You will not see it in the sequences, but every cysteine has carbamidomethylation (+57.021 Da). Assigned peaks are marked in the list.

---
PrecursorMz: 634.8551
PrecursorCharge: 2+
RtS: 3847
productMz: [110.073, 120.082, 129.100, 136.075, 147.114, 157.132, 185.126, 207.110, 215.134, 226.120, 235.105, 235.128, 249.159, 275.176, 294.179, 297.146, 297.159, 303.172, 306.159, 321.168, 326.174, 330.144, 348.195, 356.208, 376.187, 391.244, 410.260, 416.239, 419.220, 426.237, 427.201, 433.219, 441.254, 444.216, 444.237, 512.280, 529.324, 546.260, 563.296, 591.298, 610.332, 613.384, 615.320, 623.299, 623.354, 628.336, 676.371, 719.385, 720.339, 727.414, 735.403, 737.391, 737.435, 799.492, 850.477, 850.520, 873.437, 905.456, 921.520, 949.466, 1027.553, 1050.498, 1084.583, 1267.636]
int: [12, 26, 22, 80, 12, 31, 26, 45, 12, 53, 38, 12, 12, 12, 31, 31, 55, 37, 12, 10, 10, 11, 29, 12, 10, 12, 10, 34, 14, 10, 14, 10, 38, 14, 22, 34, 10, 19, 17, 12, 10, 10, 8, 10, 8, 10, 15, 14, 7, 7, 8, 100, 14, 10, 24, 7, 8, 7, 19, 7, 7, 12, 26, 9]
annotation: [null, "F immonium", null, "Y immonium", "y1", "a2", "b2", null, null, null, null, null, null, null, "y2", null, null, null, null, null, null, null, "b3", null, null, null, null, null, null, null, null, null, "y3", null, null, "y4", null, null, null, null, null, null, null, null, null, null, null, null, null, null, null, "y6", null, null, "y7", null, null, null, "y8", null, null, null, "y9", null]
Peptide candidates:
1) ALYALPQAFFK, probability 0.99
Precursor mass error: -0.7 ppm | Cleavages seen: 8 of 10 | From protein: BBSome complex member BBS1 (Bbs1, Q3V3N7) | Residues: 526-536 | Measured neutral mass: 1267.696 Da | Order not fixed by the main ion series: A1-L2, P6-Q7

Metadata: Origin (species): Mus musculus. The protease used was trypsin. Acquisition instrument: TripleTOF 5600.